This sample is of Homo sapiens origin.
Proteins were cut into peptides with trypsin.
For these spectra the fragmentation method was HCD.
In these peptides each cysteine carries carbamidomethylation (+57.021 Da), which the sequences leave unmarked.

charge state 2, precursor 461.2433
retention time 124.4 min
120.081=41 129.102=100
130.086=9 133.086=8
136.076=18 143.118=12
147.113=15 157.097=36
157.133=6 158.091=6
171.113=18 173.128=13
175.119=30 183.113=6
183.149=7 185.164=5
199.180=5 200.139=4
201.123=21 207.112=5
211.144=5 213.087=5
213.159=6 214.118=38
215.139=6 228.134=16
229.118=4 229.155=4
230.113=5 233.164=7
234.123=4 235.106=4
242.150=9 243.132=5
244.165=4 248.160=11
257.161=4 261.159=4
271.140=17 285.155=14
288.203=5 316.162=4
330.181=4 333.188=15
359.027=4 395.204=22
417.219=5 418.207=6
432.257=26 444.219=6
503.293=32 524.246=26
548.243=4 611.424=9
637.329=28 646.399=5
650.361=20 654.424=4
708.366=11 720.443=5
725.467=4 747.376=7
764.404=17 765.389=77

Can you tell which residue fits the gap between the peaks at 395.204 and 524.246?
The match is glutamate (E): gap 129.042, residue mass 129.043.

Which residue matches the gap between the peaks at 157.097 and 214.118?
Gap 57.021: glycine (G), residue mass 57.021.

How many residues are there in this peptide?
8 amino acid residues.

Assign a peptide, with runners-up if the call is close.
1) [+43.0058]-IGALEGYR | 85%

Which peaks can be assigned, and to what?
129.102: a1 | 136.076: Y immonium | 157.097: b1 | 158.091: y1-17 | 175.119: y1 | 214.118: b2 | 215.139: internal LE-28 | 242.150: internal GAL | 243.132: internal LE | 257.161: a3 | 285.155: b3 | 395.204: y3 | 524.246: y4 | 637.329: y5 | 708.366: y6 | 765.389: y7